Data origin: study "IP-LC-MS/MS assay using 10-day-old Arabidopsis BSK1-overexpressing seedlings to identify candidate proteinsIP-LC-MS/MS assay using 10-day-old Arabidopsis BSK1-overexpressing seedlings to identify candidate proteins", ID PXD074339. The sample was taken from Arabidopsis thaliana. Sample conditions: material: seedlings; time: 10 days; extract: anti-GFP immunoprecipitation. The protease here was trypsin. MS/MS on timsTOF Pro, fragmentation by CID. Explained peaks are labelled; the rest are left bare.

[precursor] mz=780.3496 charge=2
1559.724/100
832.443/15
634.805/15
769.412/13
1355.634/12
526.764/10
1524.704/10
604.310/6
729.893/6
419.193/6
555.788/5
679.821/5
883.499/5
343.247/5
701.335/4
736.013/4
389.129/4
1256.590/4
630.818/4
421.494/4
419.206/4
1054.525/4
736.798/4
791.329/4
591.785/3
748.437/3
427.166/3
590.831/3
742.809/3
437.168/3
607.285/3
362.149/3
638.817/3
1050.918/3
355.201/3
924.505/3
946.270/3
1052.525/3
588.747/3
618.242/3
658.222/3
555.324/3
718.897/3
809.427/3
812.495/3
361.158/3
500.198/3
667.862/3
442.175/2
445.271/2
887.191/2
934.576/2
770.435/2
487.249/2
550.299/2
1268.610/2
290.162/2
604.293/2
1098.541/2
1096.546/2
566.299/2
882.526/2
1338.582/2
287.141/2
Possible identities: unassigned